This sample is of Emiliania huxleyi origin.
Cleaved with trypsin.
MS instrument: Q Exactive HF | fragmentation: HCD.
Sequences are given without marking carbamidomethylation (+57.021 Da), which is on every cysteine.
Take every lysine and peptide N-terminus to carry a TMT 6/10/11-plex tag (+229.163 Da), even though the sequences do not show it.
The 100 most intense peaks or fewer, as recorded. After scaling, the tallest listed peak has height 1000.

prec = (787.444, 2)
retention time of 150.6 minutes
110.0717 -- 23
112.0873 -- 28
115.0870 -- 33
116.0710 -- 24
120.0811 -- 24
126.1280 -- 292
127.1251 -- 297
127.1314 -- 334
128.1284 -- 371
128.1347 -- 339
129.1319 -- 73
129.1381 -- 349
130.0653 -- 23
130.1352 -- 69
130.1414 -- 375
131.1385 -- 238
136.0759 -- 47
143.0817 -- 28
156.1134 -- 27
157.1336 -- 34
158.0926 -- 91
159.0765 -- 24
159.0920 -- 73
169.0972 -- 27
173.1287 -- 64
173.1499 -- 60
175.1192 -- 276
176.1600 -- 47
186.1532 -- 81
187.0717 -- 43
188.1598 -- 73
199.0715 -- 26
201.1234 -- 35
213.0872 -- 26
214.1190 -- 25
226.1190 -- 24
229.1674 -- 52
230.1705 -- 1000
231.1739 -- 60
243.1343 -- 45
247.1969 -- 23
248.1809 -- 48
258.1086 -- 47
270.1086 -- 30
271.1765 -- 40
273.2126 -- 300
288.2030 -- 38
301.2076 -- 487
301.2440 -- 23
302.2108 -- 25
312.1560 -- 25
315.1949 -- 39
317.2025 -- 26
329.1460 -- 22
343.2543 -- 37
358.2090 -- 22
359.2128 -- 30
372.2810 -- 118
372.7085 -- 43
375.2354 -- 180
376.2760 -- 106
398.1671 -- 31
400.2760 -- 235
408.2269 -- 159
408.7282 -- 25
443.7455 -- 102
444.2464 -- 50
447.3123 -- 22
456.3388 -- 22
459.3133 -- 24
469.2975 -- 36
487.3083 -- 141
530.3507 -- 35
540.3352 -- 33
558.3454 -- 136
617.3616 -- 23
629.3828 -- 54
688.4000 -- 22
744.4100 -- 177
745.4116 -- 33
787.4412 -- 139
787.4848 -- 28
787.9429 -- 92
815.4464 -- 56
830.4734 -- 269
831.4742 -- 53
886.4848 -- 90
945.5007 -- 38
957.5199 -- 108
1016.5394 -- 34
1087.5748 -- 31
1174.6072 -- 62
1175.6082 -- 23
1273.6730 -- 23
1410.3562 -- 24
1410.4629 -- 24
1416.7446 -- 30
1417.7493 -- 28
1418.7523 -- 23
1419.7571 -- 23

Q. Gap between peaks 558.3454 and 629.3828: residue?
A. Observed 71.0374, residue mass 71.0371, matched to alanine (A).

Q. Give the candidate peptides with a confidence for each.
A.
* AVSAADAAALESLR	0.99

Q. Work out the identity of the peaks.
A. immonium R-NH3 112.0873 | internal AA-CO 115.0870 | reporter 126.1280 | reporter 127.1251 | reporter 127.1314 | reporter 128.1284 | reporter 128.1347 | reporter 129.1319 | reporter 129.1381 | reporter 130.1352 | reporter 130.1414 | reporter 131.1385 | internal AA 143.0817 | y1-NH3 158.0926 | internal SA 159.0765 | internal SL-CO 173.1287 | y1 175.1192 | internal AD 187.0717 | internal SL 201.1234 | internal AAA 214.1190 | whole tag 230.1705 | whole tag M+1 231.1739 | internal LE 243.1343 | internal AAD 258.1086 | y2-NH3 271.1765 | a1 273.2126 | y2 288.2030 | b1 301.2076 | b1 M+1 302.2108 | internal AADA 329.1460 | y3-NH3 358.2090 | a2 372.2810 | y3 375.2354 | b2 400.2760 | a3 459.3133 | b3-H2O 469.2975 | b3 487.3083 | a4 530.3507 | b4-H2O 540.3352 | b4 558.3454 | y5 617.3616 | b5 629.3828 | y6 688.4000 | b6 744.4100 | b6 M+1 745.4116 | precursor++ 787.4412 | precursor++ M+1 787.9429 | b7 815.4464 | y8 830.4734 | y8 M+1 831.4742 | b8 886.4848 | y9 945.5007 | b9 957.5199 | y10 1016.5394 | y11 1087.5748 | y12 1174.6072 | y12 M+1 1175.6082 | y13 1273.6730

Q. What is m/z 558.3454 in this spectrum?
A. At m/z 558.3454 the ion is b4, which denotes the first 4 residues (AVSA), charge 1+.

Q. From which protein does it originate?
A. Tic110 (Tic110, R1ELU4), residues 512 to 525; it is shared, with other genes numbering 1.

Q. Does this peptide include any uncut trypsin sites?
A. Zero missed sites.